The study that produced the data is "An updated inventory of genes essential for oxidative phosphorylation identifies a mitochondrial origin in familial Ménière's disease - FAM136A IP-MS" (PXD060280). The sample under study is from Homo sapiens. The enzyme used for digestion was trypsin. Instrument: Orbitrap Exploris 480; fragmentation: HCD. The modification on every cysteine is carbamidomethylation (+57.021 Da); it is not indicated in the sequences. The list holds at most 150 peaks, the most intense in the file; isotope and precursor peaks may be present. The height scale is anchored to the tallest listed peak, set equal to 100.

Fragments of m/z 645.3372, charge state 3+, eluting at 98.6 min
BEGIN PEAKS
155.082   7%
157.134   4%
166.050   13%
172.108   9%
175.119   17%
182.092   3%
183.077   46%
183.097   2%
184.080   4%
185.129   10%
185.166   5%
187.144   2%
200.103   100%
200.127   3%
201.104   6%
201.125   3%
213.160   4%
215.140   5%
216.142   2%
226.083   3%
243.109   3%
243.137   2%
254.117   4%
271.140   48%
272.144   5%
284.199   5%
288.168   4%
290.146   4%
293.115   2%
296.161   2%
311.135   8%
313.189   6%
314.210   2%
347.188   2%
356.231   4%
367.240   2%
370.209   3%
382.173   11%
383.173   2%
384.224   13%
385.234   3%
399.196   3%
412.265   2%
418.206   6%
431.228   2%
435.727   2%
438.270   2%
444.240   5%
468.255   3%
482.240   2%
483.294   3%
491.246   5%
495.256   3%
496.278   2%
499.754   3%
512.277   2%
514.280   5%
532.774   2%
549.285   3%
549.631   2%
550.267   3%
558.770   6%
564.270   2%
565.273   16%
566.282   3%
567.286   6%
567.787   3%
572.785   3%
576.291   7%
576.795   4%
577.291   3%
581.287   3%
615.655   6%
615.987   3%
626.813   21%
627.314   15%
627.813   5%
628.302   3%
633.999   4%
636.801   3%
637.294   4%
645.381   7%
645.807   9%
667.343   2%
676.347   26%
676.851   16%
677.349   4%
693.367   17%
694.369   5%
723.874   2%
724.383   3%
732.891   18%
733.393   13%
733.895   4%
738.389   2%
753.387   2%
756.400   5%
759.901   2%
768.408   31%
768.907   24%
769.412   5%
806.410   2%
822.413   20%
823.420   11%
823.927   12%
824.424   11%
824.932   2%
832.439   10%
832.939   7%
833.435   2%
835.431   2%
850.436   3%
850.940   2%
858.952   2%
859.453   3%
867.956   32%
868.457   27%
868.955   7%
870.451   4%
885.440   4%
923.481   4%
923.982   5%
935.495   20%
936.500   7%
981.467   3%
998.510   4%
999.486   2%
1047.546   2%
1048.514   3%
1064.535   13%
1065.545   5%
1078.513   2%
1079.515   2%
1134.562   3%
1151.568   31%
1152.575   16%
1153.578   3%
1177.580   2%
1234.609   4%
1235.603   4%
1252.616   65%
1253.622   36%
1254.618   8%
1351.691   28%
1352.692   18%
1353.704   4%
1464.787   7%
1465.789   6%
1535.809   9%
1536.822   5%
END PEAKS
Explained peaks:
mz,ion
175.119,y1 +R
290.146,y2 +D
418.206,y3 +Q
565.273,y4 +F
693.367,y5 +K
347.188,y5^2
822.413,y6 +E
935.495,y7 +L
468.255,y7^2
1064.535,y8 +E
532.774,y8^2
1151.568,y9 +S
576.291,y9^2
1252.616,y10 +T
626.813,y10^2
1351.691,y11 +V
676.347,y11^2
732.891,y12^2 +L
1535.809,y13 +A
768.408,y13^2
832.439,y14^2 +Q
867.956,y15^2 +A
200.103,b2 +AQ
271.140,b3 +A
399.196,b4 +Q
567.286,y9-H2O^2
1234.609,y10-H2O
667.343,y11-H2O^2
724.383,y12-NH3^2
759.901,y13-NH3^2
858.952,y15-H2O^2
923.481,y16-NH3^2
182.092,b2-H2O
183.077,b2-NH3
254.117,b3-NH3
382.173,b4-NH3
172.108,a2
157.134,internal AL-CO
185.129,internal AL
185.166,internal LV-CO
201.125,internal VT
213.160,internal LV
284.199,internal ALV
313.189,internal QAL
314.210,internal LVT
384.224,internal AQAL
184.080,b2-NH3 iso1
201.104,b2 iso1
272.144,b3 iso1
383.173,b4-NH3 iso1
566.282,y4 iso1
567.787,y9-H2O^2 iso1
576.795,y9^2 iso1
627.314,y10^2 iso1
627.813,y10^2 iso2
676.851,y11^2 iso1
677.349,y11^2 iso2
694.369,y5 iso1
733.393,y12^2 iso1
733.895,y12^2 iso2
768.907,y13^2 iso1
769.412,y13^2 iso2
823.420,y6 iso1
824.424,y6 iso2
832.939,y14^2 iso1
833.435,y14^2 iso2
859.453,y15-H2O^2 iso1
868.457,y15^2 iso1
868.955,y15^2 iso2
923.982,y16-NH3^2 iso1
936.500,y7 iso1
1065.545,y8 iso1
1152.575,y9 iso1
1153.578,y9 iso2
1235.603,y10-H2O iso1
1253.622,y10 iso1
1254.618,y10 iso2
1352.692,y11 iso1
1353.704,y11 iso2
1536.822,y13 iso1
Interpretation: AQAQALVTSELEKFQDR [0.99]
Mods: none; Formula: C83H136N24O29; Matched intensity: 80%; Backbone bonds with an ion: 15 of 16; Protein match: Protein FAM136A (FAM136A, Q96C01); Taxon: Homo sapiens; Specificity: one end was not made by the enzyme; Order not shown by the fragments: A1-Q2